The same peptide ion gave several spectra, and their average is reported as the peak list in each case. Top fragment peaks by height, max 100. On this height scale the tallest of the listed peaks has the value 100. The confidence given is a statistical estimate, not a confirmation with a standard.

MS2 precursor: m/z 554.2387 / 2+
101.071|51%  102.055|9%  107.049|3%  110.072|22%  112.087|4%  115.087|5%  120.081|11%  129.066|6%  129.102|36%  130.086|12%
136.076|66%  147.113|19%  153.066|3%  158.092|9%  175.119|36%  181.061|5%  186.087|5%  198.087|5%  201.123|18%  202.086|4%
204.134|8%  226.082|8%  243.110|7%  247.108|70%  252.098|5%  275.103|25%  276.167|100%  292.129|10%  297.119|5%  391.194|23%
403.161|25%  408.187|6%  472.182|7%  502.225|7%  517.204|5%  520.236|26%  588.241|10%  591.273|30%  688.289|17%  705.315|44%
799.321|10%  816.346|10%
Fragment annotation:
imm(Q)	101.07
imm(E)	102.06
imm(R-NH3)	112.09
imm(Y)	136.08
y_1-NH3	158.09
y_1	175.12
int NA	186.09
int QN	243.11
a_2	247.11
b_2	275.10
y_2	276.17
int YQ	292.13
y_3	391.19
b_3	403.16
y_7-H2O++	408.19
y_4-H2O	502.23
b_4	517.20
y_4	520.24
b_5	588.24
y_5	591.27
y_6-NH3	688.29
y_6	705.32
y_7-NH3	816.35
First choice: Q[Gln->pyro-Glu]YQNAEDTR
Chance of being right: 99%
Mods: cyclisation to pyroglutamate on Q1
Formula: C45H66N14O19
Monoisotopic mass: 1106.4629 Da
Cleavages seen: 7 of 8
Protein match: NADH-quinone oxidoreductase subunit G (nuoG, P33602)
Location: 52-60
Organism: Escherichia coli
Stretches of unproven order: Q1-Y2

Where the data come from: The specimen is from Escherichia coli. Fragmentation = HCD.